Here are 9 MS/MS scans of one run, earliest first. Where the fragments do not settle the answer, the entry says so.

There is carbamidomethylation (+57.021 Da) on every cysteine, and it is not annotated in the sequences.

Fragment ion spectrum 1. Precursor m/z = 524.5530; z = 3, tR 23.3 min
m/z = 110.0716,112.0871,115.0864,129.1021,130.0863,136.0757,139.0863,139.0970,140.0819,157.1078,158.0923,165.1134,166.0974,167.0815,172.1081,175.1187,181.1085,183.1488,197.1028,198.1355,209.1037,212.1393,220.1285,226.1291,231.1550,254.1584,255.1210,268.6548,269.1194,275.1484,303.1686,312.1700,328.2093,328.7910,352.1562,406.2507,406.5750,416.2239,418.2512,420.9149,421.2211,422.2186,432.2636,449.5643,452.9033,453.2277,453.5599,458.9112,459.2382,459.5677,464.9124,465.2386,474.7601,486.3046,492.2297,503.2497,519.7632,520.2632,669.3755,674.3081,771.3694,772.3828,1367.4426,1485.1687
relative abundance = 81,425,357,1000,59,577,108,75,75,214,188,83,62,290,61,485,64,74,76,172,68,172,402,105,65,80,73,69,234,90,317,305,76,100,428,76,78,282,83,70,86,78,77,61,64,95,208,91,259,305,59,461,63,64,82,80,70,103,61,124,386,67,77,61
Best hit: GRRS[Phospho]PS[Phospho]PGNSPSGR
How sure: 0.90
Calculated monoisotopic mass: 1570.6403 Da; Share of listed intensity explained: 30%; Source protein: Mitogen-activated protein kinase kinase kinase 1 (MAP3K1, Q13233)
Peak assignments:
  112.0871 imm R-NH3
  157.1078 y1-H2O
  158.0923 y1-NH3
  175.1187 y1
  197.1028 b2-NH3
  220.1285 b4-H3PO4^2
  268.6548 b5-H3PO4^2
  269.1194 b4^2
  352.1562 b6-H3PO4^2
  416.2239 y4
  503.2497 y5
  771.3694 y8

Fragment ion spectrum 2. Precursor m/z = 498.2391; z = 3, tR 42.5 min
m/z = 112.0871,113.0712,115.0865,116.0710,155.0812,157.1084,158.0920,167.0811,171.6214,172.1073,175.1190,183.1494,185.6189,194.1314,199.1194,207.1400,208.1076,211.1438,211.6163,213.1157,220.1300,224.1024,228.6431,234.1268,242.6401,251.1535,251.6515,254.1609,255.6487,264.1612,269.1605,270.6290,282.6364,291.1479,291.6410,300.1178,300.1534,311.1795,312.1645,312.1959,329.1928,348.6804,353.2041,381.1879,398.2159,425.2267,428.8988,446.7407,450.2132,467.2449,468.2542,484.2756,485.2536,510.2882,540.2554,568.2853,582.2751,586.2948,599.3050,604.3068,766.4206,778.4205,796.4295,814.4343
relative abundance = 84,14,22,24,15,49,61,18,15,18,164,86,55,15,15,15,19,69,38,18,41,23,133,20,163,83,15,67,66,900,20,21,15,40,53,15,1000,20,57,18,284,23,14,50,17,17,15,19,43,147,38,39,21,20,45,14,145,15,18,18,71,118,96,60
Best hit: RRGNDPLTSS[Phospho]PGR
How sure: 0.75
Close rivals: RRGNDPLT[Phospho]SSPGR 0.15; RRGNDPLTS[Phospho]SPGR 0.10
Same sequence; the site is what is uncertain.
Source protein: DNA replication licensing factor MCM2 (MCM2, P49736)
Peak assignments for the leading candidate:
  112.0871 imm R-NH3
  155.0812 internal-PG
  157.1084 b2^2
  158.0920 y1-NH3
  175.1190 y1
  183.1494 internal-PL-CO
  185.6189 b3^2
  211.1438 internal-PL
  234.1268 b4-NH3^2
  242.6401 b4^2
  291.1479 b5-H2O^2
  291.6410 b5-NH3^2
  300.1534 b5^2
  312.1645 y3-NH3
  329.1928 y3
  348.6804 b6^2
  353.2041 b3-NH3
  398.2159 y4-H3PO4
  446.7407 b8-H2O^2
  467.2449 b4-NH3
  484.2756 b4
  582.2751 b5-NH3
  586.2948 y6-H3PO4
  599.3050 b5
  796.4295 y8-H3PO4

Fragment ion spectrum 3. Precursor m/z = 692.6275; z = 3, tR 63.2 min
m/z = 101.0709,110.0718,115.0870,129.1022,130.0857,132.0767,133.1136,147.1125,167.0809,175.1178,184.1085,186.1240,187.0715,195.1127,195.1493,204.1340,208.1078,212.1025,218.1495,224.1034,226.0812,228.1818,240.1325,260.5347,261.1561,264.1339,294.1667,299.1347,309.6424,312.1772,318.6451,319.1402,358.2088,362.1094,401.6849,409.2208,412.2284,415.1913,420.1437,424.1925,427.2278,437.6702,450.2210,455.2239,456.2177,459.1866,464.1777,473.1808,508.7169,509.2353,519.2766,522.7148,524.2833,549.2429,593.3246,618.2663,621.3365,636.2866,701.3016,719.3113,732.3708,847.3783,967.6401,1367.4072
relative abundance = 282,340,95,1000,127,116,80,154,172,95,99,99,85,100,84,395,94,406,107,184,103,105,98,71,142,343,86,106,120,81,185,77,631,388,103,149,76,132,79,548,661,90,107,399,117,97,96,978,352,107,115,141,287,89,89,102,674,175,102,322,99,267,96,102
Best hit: ADHRSS[Phospho]PNVANQPPS[Phospho]PGGK
How sure: 0.75
Close rivals: ADHRS[Phospho]SPNVANQPPS[Phospho]PGGK 0.20
Same sequence; the site is what is uncertain.
Source protein: Afadin (AFDN, P55196)
Peak assignments for the leading candidate:
  101.0709 imm Q
  110.0718 imm H
  129.1022 y1-H2O
  130.0857 y1-NH3
  147.1125 y1
  184.1085 internal-PN-CO
  186.1240 y2-H2O
  187.0715 b2
  195.1127 internal-PP
  204.1340 y2
  212.1025 internal-PN
  261.1561 y3
  294.1667 internal-HR
  318.6451 b6-H3PO4^2
  358.2088 y4
  362.1094 internal-PPS[Phospho]
  424.1925 y8^2
  427.2278 y5-H3PO4
  464.1777 b8-H2O^2
  473.1808 b8^2
  522.7148 b9^2
  524.2833 y6-H3PO4
  621.3365 y7-H3PO4
  636.2866 b6-H3PO4
  701.3016 y7-H2O
  719.3113 y7
  847.3783 y8

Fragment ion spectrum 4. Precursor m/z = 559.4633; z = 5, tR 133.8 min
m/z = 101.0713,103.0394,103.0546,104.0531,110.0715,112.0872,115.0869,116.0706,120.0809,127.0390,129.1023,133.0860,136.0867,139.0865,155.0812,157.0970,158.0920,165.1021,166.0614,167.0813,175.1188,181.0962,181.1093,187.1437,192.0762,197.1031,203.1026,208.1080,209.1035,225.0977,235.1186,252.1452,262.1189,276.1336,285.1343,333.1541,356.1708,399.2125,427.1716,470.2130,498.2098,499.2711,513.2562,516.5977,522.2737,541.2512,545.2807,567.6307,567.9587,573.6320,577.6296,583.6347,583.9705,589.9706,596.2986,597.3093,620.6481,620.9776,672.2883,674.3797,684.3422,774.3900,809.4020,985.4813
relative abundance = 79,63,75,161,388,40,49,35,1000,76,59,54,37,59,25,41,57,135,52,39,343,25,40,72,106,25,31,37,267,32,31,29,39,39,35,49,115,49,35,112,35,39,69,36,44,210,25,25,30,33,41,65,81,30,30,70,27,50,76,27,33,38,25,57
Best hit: AHFNAMFQPSS[Phospho]PTRRPGFSPTSHR
How sure: 0.65
Close rivals: AHFNAMFQPS[Phospho]SPTRRPGFSPTSHR 0.15; AHFNAMFQPSSPT[Phospho]RRPGFSPTSHR 0.05
Same sequence; the site is what is uncertain.
Source protein: General transcription factor 3C polypeptide 2 (GTF3C2, Q8WUA4)
Peak assignments for the leading candidate:
  101.0713 imm Q
  104.0531 imm M
  110.0715 imm H
  112.0872 imm R-NH3
  120.0809 imm F
  155.0812 internal-PG
  158.0920 y1-NH3
  175.1188 y1
  181.1093 a2
  197.1031 internal-SH-CO
  209.1035 b2
  225.0977 internal-SH
  262.1189 internal-FN
  276.1336 internal-FQ
  285.1343 internal-HF
  333.1541 internal-FNA
  356.1708 b3
  399.2125 y3
  470.2130 b4
  499.2711 y13^3
  513.2562 a5
  541.2512 b5
  597.3093 y5
  672.2883 b6
  684.3422 y6
  985.4813 y9

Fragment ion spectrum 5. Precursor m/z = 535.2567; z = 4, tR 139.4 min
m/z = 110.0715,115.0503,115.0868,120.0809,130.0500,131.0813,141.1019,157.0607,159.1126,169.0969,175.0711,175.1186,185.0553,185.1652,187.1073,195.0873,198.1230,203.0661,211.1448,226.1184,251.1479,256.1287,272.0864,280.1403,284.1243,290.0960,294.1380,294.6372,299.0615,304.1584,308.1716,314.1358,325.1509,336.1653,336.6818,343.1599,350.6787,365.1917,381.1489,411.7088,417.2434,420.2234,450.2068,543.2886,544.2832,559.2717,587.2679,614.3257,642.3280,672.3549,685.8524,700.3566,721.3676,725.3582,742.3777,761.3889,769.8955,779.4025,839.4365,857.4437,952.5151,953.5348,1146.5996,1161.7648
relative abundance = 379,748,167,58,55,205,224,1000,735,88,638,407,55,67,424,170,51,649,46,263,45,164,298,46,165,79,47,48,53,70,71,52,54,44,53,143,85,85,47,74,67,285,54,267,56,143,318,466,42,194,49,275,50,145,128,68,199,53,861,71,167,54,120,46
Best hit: SDSVLPASHGHLPQAGS[Phospho]LER
How sure: 0.99
Calculated monoisotopic mass: 2136.9953 Da; Share of listed intensity explained: 64%; Source protein: Misshapen-like kinase 1 (MINK1, Q8N4C8)
Peak assignments:
  110.0715 imm H
  141.1019 internal-PA-CO
  159.1126 internal-SV-CO
  169.0969 internal-PA
  175.0711 a2
  175.1186 y1
  185.0553 b2-H2O
  187.1073 internal-SV
  195.0873 internal-HG
  198.1230 internal-PQ-CO
  203.0661 b2
  211.1448 internal-LP
  226.1184 internal-PQ
  251.1479 internal-HL
  256.1287 internal-PAS
  272.0864 b3-H2O
  290.0960 b3
  304.1584 y2
  308.1716 internal-GHL
  417.2434 y3
  420.2234 y8-H3PO4^2
  450.2068 internal-PASHG
  543.2886 y5-H3PO4
  587.2679 internal-PASHGH
  614.3257 y6-H3PO4
  642.3280 y12-H3PO4^2
  685.8524 y13-H3PO4^2
  721.3676 y14-H3PO4^2
  742.3777 y7-H3PO4
  769.8955 y15-H3PO4^2
  839.4365 y8-H3PO4
  952.5151 y9-H3PO4
  1146.5996 y11-H3PO4

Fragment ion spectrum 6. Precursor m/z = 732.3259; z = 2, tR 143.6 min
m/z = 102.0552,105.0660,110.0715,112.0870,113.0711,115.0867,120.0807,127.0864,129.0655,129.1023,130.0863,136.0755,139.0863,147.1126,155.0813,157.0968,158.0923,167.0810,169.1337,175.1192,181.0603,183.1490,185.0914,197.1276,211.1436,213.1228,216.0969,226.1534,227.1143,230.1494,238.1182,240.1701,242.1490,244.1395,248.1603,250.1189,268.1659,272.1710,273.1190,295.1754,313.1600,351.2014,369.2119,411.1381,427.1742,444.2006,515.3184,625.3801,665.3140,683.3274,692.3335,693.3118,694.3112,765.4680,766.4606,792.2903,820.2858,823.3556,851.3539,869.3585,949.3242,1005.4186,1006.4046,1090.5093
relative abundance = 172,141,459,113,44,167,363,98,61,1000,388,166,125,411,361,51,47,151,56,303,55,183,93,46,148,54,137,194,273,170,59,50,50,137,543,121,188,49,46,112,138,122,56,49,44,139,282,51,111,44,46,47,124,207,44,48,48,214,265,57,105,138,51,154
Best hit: SRS[Phospho]MMFEPGLTK
How sure: 0.98
Calculated monoisotopic mass: 1462.6350 Da; Share of listed intensity explained: 50%; Source protein: Death-associated protein kinase 1 (DAPK1, P53355)
Peak assignments:
  102.0552 imm E
  112.0870 imm R-NH3
  120.0807 imm F
  129.1023 y1-H2O
  130.0863 y1-NH3
  147.1126 y1
  227.1143 b2-NH3
  230.1494 y2-H2O
  244.1395 b2
  248.1603 y2
  268.1659 internal-PGL
  313.1600 b3-H3PO4
  369.2119 internal-PGLT
  411.1381 b3
  444.2006 b4-H3PO4
  515.3184 y5
  792.2903 a6
  820.2858 b6
  851.3539 b7-H3PO4
  949.3242 b7
  1005.4186 b9-H3PO4

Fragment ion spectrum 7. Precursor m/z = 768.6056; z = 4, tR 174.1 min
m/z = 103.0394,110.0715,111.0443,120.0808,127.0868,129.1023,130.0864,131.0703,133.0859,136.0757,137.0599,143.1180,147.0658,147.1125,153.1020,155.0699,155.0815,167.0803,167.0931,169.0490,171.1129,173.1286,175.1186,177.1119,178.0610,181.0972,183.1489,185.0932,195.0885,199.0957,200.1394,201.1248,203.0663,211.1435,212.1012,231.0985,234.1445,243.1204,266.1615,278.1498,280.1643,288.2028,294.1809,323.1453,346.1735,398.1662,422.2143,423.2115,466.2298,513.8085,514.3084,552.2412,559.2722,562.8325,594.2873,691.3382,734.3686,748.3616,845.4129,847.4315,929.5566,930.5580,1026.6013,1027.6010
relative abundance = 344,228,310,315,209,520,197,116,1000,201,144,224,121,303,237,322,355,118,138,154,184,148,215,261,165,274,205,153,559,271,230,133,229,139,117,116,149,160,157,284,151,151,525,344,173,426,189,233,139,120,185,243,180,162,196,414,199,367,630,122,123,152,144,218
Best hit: GHQVHKS[Phospho]WPLSISDSDSGLDPGPGAGDFK
How sure: 0.45
Close rivals: GHQVHKSWPLS[Phospho]ISDSDSGLDPGPGAGDFK 0.15; GHQVHKSWPLSIS[Phospho]DSDSGLDPGPGAGDFK 0.10; GHQVHKSWPLSISDSDS[Phospho]GLDPGPGAGDFK 0.10
Same sequence; the site is what is uncertain.
Peak assignments for the leading candidate:
  110.0715 imm H
  120.0808 imm F
  129.1023 y1-H2O
  130.0864 y1-NH3
  147.1125 y1
  167.0931 a2
  195.0885 b2
  212.1012 internal-GPG
  294.1809 y2
  323.1453 b3
  346.1735 y7^2
  398.1662 internal-PGAGD
  422.2143 b4
  423.2115 y9^2
  466.2298 y4
  559.2722 b5
  594.2873 y6
  691.3382 y7
  748.3616 y8
  845.4129 y9

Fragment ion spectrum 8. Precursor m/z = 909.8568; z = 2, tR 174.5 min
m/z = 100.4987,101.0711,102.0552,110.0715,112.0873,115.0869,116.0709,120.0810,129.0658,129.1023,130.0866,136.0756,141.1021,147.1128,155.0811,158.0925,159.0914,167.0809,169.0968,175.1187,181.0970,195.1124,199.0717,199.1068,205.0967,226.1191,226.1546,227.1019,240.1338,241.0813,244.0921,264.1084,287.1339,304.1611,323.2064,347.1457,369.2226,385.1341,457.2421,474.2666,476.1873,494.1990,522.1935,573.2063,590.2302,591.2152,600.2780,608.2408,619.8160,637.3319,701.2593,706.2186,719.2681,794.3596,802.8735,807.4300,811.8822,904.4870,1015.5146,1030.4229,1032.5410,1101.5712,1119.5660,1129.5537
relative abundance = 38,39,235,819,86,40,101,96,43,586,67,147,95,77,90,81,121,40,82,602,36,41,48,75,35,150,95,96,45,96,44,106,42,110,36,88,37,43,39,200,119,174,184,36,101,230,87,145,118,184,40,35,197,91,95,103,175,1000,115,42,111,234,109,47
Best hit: [Acetyl]-S[Phospho]ESGHS[Phospho]QPGLYGIER
How sure: 0.70
Close rivals: [Acetyl]-SES[Phospho]GHS[Phospho]QPGLYGIER 0.30
Same sequence; the site is what is uncertain.
Source protein: Nonsense-mediated mRNA decay factor SMG9 (SMG9, Q9H0W8)
Peak assignments for the leading candidate:
  101.0711 imm Q
  102.0552 imm E
  110.0715 imm H
  112.0873 imm R-NH3
  136.0756 imm Y
  155.0811 internal-PG
  158.0925 y1-NH3
  175.1187 y1
  226.1191 internal-QP
  241.0813 b2-H3PO4
  287.1339 y2-NH3
  304.1611 y2
  385.1341 b4-H3PO4
  457.2421 y4-NH3
  474.2666 y4
  522.1935 b5-H3PO4
  600.2780 y10^2
  619.8160 y11-H3PO4^2
  637.3319 y5
  807.4300 y7
  904.4870 y8
  1015.5146 y9-NH3
  1032.5410 y9
  1101.5712 y10-H3PO4

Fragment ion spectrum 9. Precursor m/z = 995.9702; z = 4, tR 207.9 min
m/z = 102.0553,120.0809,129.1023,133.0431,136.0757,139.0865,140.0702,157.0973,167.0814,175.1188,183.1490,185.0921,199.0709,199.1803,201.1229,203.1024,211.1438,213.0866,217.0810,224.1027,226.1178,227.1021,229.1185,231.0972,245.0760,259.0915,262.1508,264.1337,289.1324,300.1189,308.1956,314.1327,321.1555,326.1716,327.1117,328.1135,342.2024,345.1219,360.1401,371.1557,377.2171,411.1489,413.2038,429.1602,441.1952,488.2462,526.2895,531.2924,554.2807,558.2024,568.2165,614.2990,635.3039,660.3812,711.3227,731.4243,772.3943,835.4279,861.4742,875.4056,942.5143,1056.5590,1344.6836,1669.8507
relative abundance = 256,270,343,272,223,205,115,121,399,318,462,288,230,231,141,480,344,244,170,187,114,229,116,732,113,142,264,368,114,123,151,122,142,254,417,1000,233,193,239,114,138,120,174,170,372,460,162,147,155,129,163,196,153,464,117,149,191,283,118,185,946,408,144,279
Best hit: TEESEPLPSCPGS[Phospho]PPLPDDLLPLDCKNPNAPFQIR
How sure: 0.50
Close rivals: TEESEPLPS[Phospho]CPGSPPLPDDLLPLDCKNPNAPFQIR 0.20; TEES[Phospho]EPLPSCPGSPPLPDDLLPLDCKNPNAPFQIR 0.15
Same sequence; the site is what is uncertain.
Source protein: STAGA complex 65 subunit gamma (SUPT7L, O94864)
Peak assignments for the leading candidate:
  102.0553 imm E
  120.0809 imm F
  133.0431 imm C(cam)
  175.1188 y1
  203.1024 a2
  213.0866 b2-H2O
  231.0972 b2
  308.1956 internal-PLP
  314.1327 internal-SEP
  326.1716 internal-LPD
  327.1117 internal-PSC-H2O
  328.1135 internal-PDD
  342.2024 internal-DLL
  345.1219 internal-PSC
  360.1401 b3
  429.1602 b4-H2O
  441.1952 internal-LPDD
  554.2807 internal-PDDLL
  558.2024 b5-H2O
  614.2990 internal-PLDCK
  635.3039 internal-PPLPDD
  660.3812 y5
  731.4243 y6
  835.4279 y14^2
  942.5143 y8
  1056.5590 y9
  1344.6836 y11
  1669.8507 y14

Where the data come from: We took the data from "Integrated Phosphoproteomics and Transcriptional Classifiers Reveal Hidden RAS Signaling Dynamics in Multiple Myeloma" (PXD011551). Derived from Homo sapiens. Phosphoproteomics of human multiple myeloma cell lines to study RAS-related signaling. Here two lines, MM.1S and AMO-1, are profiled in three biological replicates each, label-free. The sample: health: multiple myeloma; strain: MM.1S; extract: phosphopeptide enrichment (Fe3+-IMAC). Cleavage enzyme: trypsin. Mass spectrometer: Q Exactive Plus. Fragmentation method: HCD.